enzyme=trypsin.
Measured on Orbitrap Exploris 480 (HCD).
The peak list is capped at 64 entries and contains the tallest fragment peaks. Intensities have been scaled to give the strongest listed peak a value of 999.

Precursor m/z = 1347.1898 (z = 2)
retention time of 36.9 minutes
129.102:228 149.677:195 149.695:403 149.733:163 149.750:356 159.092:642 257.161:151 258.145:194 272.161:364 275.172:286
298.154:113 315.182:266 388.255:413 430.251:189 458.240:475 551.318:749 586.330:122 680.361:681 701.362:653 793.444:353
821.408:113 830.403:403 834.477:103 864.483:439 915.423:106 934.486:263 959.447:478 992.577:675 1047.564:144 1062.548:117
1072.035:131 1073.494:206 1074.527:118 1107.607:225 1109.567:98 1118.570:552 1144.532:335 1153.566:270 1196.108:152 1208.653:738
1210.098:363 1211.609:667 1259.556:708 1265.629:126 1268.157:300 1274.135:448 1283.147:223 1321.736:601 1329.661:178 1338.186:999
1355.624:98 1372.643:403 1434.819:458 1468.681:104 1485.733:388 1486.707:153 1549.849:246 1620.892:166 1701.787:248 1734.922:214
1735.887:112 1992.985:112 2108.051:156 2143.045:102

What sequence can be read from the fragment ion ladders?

Charge 2+ and m/z 1347.1898 put the neutral mass of the precursor at 2692.365 Da.

Beginning at water plus a proton (19.018), read the y ions from the C-terminus:
y2 275.172: +256.154 = perhaps K + Q (order unknown)
y3 388.255: +113.083 = L/I
y4 551.318: +163.063 = Y
y5 680.361: +129.043 = E
y6 793.444: +113.083 = L/I
y7 864.483: +71.039 = A
y8 992.577: +128.094 = K
y9 1107.607: +115.030 = D
y10 1208.653: +101.046 = T
y11 1321.736: +113.083 = L/I
y12 1434.819: +113.083 = L/I
y13 1549.849: +115.030 = D
y14 1620.892: +71.043 = A
y15 1734.922: +114.030 = N
y? 2108.051: +373.129 = an unassigned stretch
Interval from the last y ion to the full peptide (MH+): 585.32 = an unassigned stretch

b ladder from the N-terminus, baseline proton = 1.007:
b? 272.161: +271.154 = an unassigned stretch
b? 458.240: +186.079 = W
b? 586.330: +128.090 = K
b? 701.362: +115.032 = D
b? 830.403: +129.041 = E
b? 959.447: +129.044 = E
b? 1073.494: +114.047 = N
b? 1144.532: +71.038 = A
b? 1259.556: +115.024 = D
b? 1372.643: +113.087 = L/I
b? 1485.733: +113.090 = L/I

Together the steps give <gap 271.154>WKDEENADLLTDKALEYL<gap 256.154>, with each open stretch written as its mass. I and L are not distinguished.

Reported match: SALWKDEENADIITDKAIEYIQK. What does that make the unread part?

- SAL: calculated 271.153, observed 271.154
- QK: calculated 256.154, observed 256.154
Calculated mass 2692.360 Da; observed 2692.365 Da.

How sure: very strong, 99%
Fragment assignments: 275.172 -> y2, 388.255 -> y3, 551.318 -> y4, 680.361 -> y5, 793.444 -> y6, 864.483 -> y7, 992.577 -> y8, 1107.607 -> y9, 1208.653 -> y10, 1321.736 -> y11, 1434.819 -> y12, 1549.849 -> y13, 1620.892 -> y14, 1734.922 -> y15, 2108.051 -> y18, 1118.570 -> y19++, 1211.609 -> y20++, 1268.157 -> y21++, 272.161 -> b3, 458.240 -> b4, 586.330 -> b5, 701.362 -> b6, 830.403 -> b7, 959.447 -> b8, 1073.494 -> b9, 1144.532 -> b10, 1259.556 -> b11, 1372.643 -> b12, 1485.733 -> b13, 1701.787 -> b15, 2143.045 -> b19, 1072.035 -> b19++, 1153.566 -> b20++, 1210.098 -> b21++, 1274.135 -> b22++, 129.102 -> y1-H2O, 257.161 -> y2-H2O, 258.145 -> y2-NH3, 1109.567 -> y19-H2O++, 1355.624 -> b12-NH3, 1468.681 -> b13-NH3, 1265.629 -> b22-NH3++, 1338.186 -> precursor-H2O++, 315.182 -> internal WK, 159.092 -> W immonium